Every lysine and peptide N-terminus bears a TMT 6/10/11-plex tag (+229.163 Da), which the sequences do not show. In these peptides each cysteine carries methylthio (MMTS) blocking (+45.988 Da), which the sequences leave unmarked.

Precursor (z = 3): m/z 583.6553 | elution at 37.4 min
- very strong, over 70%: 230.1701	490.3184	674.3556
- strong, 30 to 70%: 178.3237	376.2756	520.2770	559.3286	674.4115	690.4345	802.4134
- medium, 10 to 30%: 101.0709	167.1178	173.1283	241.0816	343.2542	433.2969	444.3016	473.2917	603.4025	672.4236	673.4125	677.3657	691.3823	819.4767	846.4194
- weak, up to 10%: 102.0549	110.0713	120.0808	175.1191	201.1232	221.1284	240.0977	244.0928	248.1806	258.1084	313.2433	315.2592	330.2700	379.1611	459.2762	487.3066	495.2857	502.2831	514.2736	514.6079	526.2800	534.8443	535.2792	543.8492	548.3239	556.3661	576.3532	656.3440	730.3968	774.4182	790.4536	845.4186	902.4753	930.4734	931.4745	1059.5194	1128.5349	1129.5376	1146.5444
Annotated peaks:
mz,ion
376.2756,y1 +K
490.3184,y2 +N
603.4025,y3 +L
690.4345,y4 +S
819.4767,y5 +E
343.2542,b1 +I
444.3016,b2 +T
559.3286,b3 +D
674.3556,b4 +D
802.4134,b5 +Q
930.4734,b6 +Q
1059.5194,b7 +E
1146.5444,b8 +S
473.2917,y2-NH3
672.4236,y4-H2O
673.4125,y4-NH3
656.3440,b4-H2O
1128.5349,b8-H2O
315.2592,a1
774.4182,a5
902.4753,a6
173.1283,internal SL-CO
201.1232,internal SL
240.0977,internal QE-H2O
244.0928,internal DQ
258.1084,internal QE
101.0709,immonium Q
102.0549,immonium E
230.1701,whole tag
1129.5376,b8-H2O iso1
Peptide call: ITDDQQESLNK (prob. 99%)
Molecular formula: C68[13C]8H127N17[15N]2O27; Share of listed intensity explained: 65%; Bond coverage: 10 of 10; Protein match: Lupus La protein homolog (Ssb, P32067); Position in protein: 317-327; Precursor neutral mass: 1747.944 Da

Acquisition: Species of origin: Mus musculus. Conditions of this sample: strain: C57BL/6J; material: quadriceps muscle; extract: TiO2 phosphopeptide enrichment (acetyl-lysine flow-through); sex: male; mixed groups: young, aged, aged + Corylin, pooled reference. The protease used was trypsin. Note that the instrument was Orbitrap Fusion Lumos.